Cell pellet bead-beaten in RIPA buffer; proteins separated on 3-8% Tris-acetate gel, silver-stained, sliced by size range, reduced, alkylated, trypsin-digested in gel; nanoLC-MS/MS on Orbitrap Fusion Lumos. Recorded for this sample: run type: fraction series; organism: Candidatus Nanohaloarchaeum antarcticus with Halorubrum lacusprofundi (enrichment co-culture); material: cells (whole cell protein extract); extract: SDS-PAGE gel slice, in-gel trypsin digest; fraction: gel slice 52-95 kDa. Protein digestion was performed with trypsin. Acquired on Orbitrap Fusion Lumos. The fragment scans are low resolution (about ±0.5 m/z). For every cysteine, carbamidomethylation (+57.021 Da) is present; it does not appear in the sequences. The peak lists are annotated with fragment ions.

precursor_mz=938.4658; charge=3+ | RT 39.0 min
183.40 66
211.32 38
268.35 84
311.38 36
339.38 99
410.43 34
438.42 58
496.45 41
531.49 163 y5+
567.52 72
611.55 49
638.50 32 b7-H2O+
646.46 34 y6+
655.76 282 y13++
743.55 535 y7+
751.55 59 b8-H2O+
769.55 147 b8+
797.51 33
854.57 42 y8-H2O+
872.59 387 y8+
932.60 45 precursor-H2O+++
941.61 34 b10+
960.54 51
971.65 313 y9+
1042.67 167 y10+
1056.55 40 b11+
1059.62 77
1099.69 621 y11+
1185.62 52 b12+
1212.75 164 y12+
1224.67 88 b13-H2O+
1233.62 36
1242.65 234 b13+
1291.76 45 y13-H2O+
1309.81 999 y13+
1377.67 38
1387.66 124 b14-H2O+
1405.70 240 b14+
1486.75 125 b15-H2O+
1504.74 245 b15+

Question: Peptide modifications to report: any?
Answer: Modifications to report: none.

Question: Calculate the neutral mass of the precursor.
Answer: The expression (m/z − 1.00728) × 3 evaluates to 2812.376 Da.

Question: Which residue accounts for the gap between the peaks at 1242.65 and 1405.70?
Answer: Subtraction gives 163.05, which matches the residue mass of tyrosine (Y) (163.06).

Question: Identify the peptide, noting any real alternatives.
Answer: TATGDPLLGDDEGYVPLGAVEPDLGSVR
Posterior probability: 99%

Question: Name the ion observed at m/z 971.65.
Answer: The peak at m/z 971.65 comes from y9+, that is, the last 9 residues (VEPDLGSVR), charge 1+.

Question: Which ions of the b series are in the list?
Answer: b8, b10, b11, b12, b13, b14 and b15.

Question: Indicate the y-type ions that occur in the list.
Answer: y5, y6, y7, y8, y9, y10, y11, y12 and y13.